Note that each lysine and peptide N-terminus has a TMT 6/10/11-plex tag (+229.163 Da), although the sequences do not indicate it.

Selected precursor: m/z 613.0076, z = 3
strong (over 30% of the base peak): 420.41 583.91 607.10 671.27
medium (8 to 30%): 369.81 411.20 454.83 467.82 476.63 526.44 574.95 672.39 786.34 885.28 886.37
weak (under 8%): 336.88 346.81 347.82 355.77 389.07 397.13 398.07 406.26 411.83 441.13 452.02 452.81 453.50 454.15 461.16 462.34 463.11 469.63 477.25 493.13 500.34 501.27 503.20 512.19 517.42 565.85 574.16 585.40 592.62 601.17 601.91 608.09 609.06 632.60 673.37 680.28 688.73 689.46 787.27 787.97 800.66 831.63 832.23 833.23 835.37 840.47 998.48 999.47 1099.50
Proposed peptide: QAATHTLVDPITGQR, probability 0.99
PTMs: only the fixed ones
Formula: C76[13C]4H134N23[15N]O25
Mass error: -2.5 ppm
Explained intensity: 79%
Bond coverage: 7 of 14
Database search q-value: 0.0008
From protein: Epiplakin (EPPK1, P58107)
Location: 322-336
Species: Homo sapiens
Residues whose order the peaks leave open: Q1-T4, P10-I11, T12-R15
Identified fragments: 369.81: b5^2 | 411.20: b2-H2O | 420.41: b6^2 | 461.16: y4 | 467.82: b7-H2O^2 | 476.63: b7^2 | 526.44: b8^2 | 574.95: b9-H2O^2 | 583.91: b9^2 | 601.17: b4 | 607.10: parent-H2O^3 | 671.27: y6 | 672.39: y6 M+1 | 786.34: y7 | 787.27: y7 M+1 | 885.28: y8 | 998.48: y9 | 999.47: y9 M+1 | 1099.50: y10

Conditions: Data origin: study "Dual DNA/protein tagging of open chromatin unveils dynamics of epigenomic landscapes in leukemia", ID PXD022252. The sample originates from Homo sapiens. Experimental condition: material: nuclear lysate; extract: streptavidin enrichment of biotin-tagged chromatin proteins. The protein sample was treated with trypsin for digestion. The instrument was LTQ Orbitrap, and the fragmentation method was CID. Fragment tolerance: 0.5 m/z.